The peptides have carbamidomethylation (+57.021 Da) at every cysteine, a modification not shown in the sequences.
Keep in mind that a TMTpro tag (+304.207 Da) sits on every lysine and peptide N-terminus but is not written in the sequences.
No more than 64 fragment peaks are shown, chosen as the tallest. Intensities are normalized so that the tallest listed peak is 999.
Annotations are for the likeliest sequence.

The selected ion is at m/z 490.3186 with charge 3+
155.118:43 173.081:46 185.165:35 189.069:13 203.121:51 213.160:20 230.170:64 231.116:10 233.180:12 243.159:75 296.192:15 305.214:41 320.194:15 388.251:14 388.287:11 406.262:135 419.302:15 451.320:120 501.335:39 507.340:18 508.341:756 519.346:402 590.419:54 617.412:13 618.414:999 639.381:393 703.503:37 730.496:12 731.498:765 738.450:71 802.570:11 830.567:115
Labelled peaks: y(1) +K 451.320; y(2) +G 508.341; y(3) +M 639.381; y(3) 2+ 320.194; y(4) +V 738.450; b(1) +T 406.262; b(2) +I 519.346; b(3) +V 618.414; b(4) +L 731.498; b(5) +V 830.567; b(2)-H2O 501.335; a(3) 590.419; a(4) 703.503; a(5) 802.570; IV-CO internal 185.165; MG internal 189.069; VM-CO internal 203.121; IV internal 213.160; VM internal 231.116; whole tag 305.214
Top candidate: TIVLVMGK
Estimated confidence: 99%
Alternative assignments: none
Elemental formula: C55[13C]14H123N11[15N]4O16S
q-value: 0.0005
From protein: Profilin (LOC103054709, A0A9F2WMC7)
Residues: 137-144
Neutral mass: 1467.934 Da
Stretches of unproven order: none

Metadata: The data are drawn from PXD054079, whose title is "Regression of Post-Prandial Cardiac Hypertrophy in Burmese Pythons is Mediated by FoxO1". This one is from Python bivittatus. Conditions of this sample: material: heart ventricle tissue; mixed: pooled feeding timepoints (TMT multiplex). The digesting enzyme was trypsin. Note that the instrument was Q Exactive HF-X. Charge deconvolution was applied to those fragments whose charge was readable.